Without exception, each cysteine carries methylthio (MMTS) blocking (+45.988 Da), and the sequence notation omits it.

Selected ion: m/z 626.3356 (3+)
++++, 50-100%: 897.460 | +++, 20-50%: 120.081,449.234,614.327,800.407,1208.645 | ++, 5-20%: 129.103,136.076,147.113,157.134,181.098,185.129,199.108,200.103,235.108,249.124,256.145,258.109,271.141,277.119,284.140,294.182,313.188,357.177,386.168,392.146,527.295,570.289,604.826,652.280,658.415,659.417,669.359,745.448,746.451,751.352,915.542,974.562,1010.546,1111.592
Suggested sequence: IAQAADVPTLPWSGSHVK
Confidence in the match: 99%
Mods: none; Molecular formula: C85H133N23O25; Intensity explained: 70%; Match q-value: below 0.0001; Order taken from the database: I1-A2, A4-D6, G14-V17
Peak annotations: 897.460 = y8 | 449.234 = y8 2+ | 1208.645 = y11 | 614.327 = y6 | 800.407 = y7 | 669.359 = b7 | 181.098 = int(PT-H2O) | 157.134 = a2 | 185.129 = b2 | 258.109 = int(AAD) | 604.826 = y11 2+ | 313.188 = b3 | 200.103 = int(AQ) | 570.289 = b6 | 129.103 = y1-H2O | 147.113 = y1 | 527.295 = y5 | 256.145 = int(PW-CO) | 284.140 = int(PW) | 199.108 = int(PT) | 357.177 = int(AADV) | 1010.546 = y9 | 271.141 = int(AQA) | 386.168 = int(QAAD) | 1111.592 = y10

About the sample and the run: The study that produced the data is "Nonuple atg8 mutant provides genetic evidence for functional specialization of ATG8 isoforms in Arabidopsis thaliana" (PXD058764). The sample originates from Arabidopsis thaliana. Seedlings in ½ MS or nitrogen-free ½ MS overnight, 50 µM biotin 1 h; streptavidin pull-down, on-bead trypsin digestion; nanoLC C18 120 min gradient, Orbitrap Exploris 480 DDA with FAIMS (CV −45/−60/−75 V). The sample: strain: Col-0; material: seedlings, 7-day-old; extract: streptavidin pull-down of biotinylated proteins, on-bead trypsin digest. Cleavage enzyme: trypsin. Recorded with HCD fragmentation (instrument: Orbitrap Exploris 480).